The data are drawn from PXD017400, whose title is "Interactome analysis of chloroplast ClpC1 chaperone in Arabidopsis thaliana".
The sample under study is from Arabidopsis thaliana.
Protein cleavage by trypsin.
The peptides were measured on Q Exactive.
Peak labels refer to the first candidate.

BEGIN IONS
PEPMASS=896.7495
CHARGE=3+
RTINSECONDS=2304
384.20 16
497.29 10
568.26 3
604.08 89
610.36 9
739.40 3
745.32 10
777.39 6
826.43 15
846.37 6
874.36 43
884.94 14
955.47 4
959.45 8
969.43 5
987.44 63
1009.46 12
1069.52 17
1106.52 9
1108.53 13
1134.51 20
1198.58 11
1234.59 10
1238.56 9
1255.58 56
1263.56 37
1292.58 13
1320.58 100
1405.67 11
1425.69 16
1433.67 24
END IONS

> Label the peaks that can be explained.
y5	610.36
y6	739.40
y7	826.43
y8	955.47
y9	1069.52
y11	1255.58
y13	1425.69
b6	745.32
b7	874.36
b8	987.44
b9	1134.51
b10	1263.56
b11	1320.58
b12	1433.67
y11-NH3	1238.56
b8-H2O	969.43
a8	959.45
a11	1292.58
a12	1405.67

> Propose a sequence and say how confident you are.
ERENSEEIFEGIGENESEILHVE
Confidence: 0.99

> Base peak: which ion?
The identity of the m/z 1320.58 peak is b11: the first 11 residues (ERENSEEIFEG), charge 1+.

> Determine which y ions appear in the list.
y5, y6, y7, y8, y9, y11 and y13.